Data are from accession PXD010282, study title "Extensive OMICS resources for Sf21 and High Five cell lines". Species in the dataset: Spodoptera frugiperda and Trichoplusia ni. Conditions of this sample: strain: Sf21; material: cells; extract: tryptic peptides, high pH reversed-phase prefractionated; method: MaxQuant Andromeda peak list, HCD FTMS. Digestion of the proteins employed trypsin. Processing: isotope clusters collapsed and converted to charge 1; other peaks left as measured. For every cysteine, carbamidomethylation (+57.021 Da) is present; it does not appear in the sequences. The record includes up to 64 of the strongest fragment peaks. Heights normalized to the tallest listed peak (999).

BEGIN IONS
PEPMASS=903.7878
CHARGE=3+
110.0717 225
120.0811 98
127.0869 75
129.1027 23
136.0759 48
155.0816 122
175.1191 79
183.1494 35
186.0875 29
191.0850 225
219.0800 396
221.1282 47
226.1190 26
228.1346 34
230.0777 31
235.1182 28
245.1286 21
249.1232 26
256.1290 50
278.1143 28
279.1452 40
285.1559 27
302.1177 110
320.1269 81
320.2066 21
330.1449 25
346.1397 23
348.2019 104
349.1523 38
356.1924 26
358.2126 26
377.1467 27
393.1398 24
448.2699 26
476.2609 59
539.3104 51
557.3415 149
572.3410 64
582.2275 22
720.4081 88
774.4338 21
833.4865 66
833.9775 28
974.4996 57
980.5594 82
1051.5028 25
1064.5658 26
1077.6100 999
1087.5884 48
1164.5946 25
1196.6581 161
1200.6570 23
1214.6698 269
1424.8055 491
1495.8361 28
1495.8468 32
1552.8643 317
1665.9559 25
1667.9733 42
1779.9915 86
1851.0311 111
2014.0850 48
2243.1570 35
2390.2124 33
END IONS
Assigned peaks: 175.1191 is y1 +R, 557.3415 is y5, 720.4081 is y6 +Y, 833.4865 is y7 +L, 980.5594 is y8 +F, 1077.6100 is y9 +P, 539.3104 is y9++, 1214.6698 is y10 +H, 1424.8055 is y12 +PI, 1495.8468 is y13 +A, 1552.8643 is y14 +G, 1665.9559 is y15 +I, 1779.9915 is y16 +N, 1851.0311 is y17 +A, 2014.0850 is y18 +Y, 1064.5658 is y19++ +N, 2243.1570 is y20 +D, 2390.2124 is y21 +F, 219.0800 is b2 +M(ox)A, 320.1269 is b3 +T, 582.2275 is b5 +FD, 1196.6581 is y10-H2O, 155.0816 is b2-CH4SO, 256.1290 is b3-CH4SO, 302.1177 is b3-H2O, 191.0850 is a2, 186.0875 is internal-AN, 221.1282 is internal-TF-CO, 226.1190 is internal-GAP, 228.1346 is internal-NI, 230.0777 is internal-DN, 235.1182 is internal-HP, 245.1286 is internal-PF, 249.1232 is internal-TF, 278.1143 is internal-NY, 285.1559 is internal-NIG, 348.2019 is internal-PIH, 349.1523 is internal-NYA, 356.1924 is internal-ANIG, 358.2126 is internal-PFL, 377.1467 is internal-FDN, 393.1398 is internal-DNY, 110.0717 is imm(H), 120.0811 is imm(F), 136.0759 is imm(Y)
Plausible peptides:
* M(ox)ATFDNYANIGAPIHPFLYPALTR	99%
Chemical formula: C126H185N31O34S
Monoisotopic mass: 2708.3421 Da
Mass error: -0.2 ppm
Bond coverage: 18 of 23
Precursor neutral mass: 2708.342 Da
Residues whose order the peaks leave open: M1-A2, P13-I14, P20-T23